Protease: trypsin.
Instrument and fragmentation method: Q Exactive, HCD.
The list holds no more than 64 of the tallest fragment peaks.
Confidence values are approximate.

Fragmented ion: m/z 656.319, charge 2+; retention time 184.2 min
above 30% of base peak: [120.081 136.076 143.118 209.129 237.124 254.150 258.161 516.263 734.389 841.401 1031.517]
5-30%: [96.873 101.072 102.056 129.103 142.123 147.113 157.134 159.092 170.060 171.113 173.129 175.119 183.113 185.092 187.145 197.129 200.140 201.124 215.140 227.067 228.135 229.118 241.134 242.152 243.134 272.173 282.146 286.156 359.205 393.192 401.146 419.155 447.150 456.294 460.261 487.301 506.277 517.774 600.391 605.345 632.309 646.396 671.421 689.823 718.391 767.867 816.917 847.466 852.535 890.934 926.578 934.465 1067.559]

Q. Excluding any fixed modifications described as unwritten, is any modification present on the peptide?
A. No, nothing to report.

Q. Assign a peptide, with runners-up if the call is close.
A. EDGYLEVLMSR (prob. 0.99)

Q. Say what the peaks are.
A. a1 at 102.056; imm. Y at 136.076; y1 at 175.119; b2-18 at 227.067; y3 at 393.192; b4-18 at 447.150; y4 at 506.277; y5 at 605.345; y6 at 734.389; y7 at 847.466; y9 at 1067.559

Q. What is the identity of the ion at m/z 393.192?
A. The peak at m/z 393.192 is y3: the last 3 residues (MSR), charge 1+.

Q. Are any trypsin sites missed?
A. It has none.

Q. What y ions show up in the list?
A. y1, y3, y4, y5, y6, y7 and y9.